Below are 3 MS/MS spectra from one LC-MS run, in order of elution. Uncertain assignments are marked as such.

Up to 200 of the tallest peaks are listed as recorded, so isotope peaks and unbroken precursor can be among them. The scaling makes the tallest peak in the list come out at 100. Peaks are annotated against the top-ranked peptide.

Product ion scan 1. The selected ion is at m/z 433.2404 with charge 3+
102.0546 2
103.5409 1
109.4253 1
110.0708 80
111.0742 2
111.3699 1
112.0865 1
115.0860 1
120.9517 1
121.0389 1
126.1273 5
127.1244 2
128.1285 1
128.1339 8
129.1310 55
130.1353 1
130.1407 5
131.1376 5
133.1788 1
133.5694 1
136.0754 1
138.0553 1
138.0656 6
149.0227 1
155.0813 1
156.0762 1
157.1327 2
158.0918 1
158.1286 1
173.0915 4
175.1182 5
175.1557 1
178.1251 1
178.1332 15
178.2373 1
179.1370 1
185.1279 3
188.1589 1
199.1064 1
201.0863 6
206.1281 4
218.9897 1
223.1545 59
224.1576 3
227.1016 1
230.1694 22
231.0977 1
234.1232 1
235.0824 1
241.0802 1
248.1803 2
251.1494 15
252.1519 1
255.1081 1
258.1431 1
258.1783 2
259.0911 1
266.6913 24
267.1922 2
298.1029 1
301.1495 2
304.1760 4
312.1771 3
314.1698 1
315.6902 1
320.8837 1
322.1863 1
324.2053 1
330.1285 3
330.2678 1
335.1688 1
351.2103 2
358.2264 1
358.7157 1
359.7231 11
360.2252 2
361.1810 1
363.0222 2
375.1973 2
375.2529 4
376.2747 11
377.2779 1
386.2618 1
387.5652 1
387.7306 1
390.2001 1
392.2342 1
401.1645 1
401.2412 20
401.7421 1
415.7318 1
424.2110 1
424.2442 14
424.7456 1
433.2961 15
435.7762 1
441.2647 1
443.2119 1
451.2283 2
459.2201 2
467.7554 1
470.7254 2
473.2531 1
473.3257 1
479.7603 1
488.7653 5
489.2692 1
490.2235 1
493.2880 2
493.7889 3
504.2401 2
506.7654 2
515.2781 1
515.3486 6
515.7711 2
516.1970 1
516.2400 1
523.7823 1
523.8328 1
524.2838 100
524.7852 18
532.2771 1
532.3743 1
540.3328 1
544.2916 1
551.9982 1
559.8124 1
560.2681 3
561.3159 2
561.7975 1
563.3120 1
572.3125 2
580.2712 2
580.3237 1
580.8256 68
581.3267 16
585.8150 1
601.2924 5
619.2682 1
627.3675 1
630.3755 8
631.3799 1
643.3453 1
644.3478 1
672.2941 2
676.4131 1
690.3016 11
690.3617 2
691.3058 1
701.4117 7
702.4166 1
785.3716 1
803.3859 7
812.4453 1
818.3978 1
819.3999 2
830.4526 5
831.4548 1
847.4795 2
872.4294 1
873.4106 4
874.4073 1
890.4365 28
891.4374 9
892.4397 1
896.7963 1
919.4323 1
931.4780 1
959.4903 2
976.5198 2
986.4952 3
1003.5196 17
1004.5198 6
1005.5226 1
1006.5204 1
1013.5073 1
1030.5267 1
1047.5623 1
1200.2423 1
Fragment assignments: nothing assigned
Peptide call: unassigned

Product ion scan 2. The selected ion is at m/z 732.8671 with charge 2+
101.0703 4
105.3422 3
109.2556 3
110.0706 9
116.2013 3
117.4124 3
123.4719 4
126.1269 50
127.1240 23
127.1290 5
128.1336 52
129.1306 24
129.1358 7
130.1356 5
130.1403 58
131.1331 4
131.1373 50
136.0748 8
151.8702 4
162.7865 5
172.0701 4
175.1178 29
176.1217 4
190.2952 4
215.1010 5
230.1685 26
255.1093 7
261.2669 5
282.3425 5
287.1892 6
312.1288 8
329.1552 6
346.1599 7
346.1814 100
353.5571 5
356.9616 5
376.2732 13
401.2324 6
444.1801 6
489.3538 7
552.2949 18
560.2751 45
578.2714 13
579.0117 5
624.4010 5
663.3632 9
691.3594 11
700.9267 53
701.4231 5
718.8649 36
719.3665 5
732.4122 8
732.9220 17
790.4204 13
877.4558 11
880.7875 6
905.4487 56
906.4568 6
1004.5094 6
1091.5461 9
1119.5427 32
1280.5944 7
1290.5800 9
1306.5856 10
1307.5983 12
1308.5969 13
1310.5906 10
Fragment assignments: nothing assigned
Peptide call: unassigned

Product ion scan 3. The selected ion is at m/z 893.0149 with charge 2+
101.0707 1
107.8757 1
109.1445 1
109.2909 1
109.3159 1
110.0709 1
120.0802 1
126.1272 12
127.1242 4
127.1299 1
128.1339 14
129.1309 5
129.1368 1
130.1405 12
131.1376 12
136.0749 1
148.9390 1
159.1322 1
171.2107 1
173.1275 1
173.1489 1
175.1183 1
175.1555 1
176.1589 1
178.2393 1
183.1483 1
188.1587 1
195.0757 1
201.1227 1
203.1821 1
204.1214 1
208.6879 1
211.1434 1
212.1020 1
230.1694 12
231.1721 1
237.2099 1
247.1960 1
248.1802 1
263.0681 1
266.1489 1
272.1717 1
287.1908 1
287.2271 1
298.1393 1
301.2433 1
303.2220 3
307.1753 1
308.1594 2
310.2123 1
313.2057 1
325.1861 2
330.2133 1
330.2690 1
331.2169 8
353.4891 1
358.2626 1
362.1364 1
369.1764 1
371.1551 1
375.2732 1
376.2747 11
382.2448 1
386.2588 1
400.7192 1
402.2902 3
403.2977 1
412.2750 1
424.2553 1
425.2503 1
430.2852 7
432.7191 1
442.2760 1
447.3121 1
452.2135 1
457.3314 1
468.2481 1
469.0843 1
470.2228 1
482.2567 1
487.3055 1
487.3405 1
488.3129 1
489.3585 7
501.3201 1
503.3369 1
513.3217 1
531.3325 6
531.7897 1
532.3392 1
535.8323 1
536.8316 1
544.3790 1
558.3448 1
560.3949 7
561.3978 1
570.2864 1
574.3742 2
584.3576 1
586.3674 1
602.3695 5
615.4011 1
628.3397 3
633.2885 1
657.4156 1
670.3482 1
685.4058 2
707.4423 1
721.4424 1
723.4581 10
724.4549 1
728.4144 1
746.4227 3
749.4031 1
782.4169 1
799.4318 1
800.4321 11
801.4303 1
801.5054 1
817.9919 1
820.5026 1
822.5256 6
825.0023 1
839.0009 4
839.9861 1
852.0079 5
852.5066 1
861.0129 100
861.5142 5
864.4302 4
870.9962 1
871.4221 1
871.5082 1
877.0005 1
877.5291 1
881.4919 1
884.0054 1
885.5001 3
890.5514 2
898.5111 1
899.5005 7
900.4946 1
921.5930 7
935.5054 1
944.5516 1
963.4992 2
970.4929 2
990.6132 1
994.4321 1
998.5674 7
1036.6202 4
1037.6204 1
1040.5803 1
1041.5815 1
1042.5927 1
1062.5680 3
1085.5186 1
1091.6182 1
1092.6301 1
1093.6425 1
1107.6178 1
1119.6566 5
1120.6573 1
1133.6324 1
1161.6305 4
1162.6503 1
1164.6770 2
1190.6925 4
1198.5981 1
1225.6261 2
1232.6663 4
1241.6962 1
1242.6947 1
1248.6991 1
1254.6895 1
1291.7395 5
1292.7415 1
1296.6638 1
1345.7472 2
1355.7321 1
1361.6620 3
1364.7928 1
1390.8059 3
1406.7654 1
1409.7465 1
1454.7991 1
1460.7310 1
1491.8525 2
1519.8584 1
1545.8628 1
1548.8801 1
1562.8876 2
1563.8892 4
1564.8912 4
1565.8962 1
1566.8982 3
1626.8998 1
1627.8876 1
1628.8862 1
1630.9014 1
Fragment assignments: y1+ +K(tmt) (376.2747); y2+ +L (489.3585); y3+ +A (560.3949); b1+ +(tmt)-G (287.1908); b6+ (1225.6261); b7+ +A (1296.6638); b8+ +L (1409.7465); y1-H2O+ (358.2626); precursor-H2O++ (884.0054); immonium Y (136.0749); cleaved tag (230.1694); reporter ion (126.1272); reporter ion (127.1242); reporter ion (127.1299); reporter ion (128.1339); reporter ion (129.1309); reporter ion (129.1368); reporter ion (130.1405); reporter ion (131.1376); cleaved tag M+1 (231.1721); y3+ M+1 (561.3978)
Peptide call: (tmt)-GEK(tmt)YEC(cam)ALK(tmt) (outside chance); (tmt)-TVTQM(ox)MK(tmt)DK(tmt) (outside chance); (tmt)-TVTQMM(ox)K(tmt)DK(tmt) (outside chance)

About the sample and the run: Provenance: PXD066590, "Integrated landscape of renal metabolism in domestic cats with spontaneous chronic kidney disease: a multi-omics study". Species: Felis catus. Recorded for this sample: material: kidney cortex. Cleavage enzyme: trypsin. Note that the instrument was Orbitrap Fusion Lumos.